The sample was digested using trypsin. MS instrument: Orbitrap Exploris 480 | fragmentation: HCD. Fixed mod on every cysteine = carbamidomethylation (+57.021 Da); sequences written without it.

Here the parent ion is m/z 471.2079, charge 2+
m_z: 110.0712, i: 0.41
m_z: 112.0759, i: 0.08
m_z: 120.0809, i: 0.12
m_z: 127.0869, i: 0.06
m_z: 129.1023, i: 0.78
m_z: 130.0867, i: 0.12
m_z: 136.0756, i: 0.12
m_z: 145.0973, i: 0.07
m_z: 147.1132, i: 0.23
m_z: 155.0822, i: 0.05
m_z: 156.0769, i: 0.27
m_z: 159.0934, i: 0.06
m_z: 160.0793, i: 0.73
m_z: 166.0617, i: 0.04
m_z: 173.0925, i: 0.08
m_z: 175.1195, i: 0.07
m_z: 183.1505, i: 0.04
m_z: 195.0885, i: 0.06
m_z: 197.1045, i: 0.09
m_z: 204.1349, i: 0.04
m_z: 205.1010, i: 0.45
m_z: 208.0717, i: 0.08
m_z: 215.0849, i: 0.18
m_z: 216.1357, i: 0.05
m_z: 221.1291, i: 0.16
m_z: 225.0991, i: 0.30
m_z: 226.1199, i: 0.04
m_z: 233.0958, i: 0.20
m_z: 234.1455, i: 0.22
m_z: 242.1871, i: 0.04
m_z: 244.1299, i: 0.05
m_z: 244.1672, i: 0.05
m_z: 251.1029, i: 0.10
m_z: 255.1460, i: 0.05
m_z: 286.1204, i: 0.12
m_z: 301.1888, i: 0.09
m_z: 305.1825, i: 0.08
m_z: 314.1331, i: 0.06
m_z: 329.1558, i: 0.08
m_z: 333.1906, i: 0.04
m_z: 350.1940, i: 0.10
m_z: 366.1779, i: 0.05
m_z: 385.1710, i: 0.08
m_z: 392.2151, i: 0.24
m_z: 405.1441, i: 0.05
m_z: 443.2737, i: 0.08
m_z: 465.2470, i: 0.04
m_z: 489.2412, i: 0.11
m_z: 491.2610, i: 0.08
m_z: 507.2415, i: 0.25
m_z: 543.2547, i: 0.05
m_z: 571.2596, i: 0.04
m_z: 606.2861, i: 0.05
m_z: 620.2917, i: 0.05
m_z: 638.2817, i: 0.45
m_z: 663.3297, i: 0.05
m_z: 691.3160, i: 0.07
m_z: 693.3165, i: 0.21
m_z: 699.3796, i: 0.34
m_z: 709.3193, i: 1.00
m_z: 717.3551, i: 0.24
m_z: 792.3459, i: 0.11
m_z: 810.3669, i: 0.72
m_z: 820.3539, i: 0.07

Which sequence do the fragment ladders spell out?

Precursor (2+) at m/z 471.2079: neutral mass 940.401 Da.

y series, C-terminal end first, starting from the mass of water plus a proton (19.018):
y1 147.1132: +128.0954 = K
y2 234.1455: +87.0323 = S
y3 305.1825: +71.0370 = A
y4 392.2151: +87.0326 = S
y5 507.2415: +115.0264 = D
y6 638.2817: +131.0402 = M
y7 709.3193: +71.0376 = A
y8 810.3669: +101.0476 = T
Interval from the last y ion to the full peptide (MH+): 131.04 = M

The assignment is MTAMDSASK, and calculation gives its mass as 940.399 Da.

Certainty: 0.99
Peaks accounted for: y1 at 147.11; y2 at 234.15; y3 at 305.18; y4 at 392.22; y5 at 507.24; y6 at 638.28; y7 at 709.32; y8 at 810.37; b2 at 233.10; y1-H2O at 129.10; y1-NH3 at 130.09; y2-H2O at 216.14; b2-H2O at 215.08; b3-H2O at 286.12; a2 at 205.10; int(TA-CO) at 145.10; int(TA-H2O) at 155.08; int(TA) at 173.09; int(AMDS) at 405.14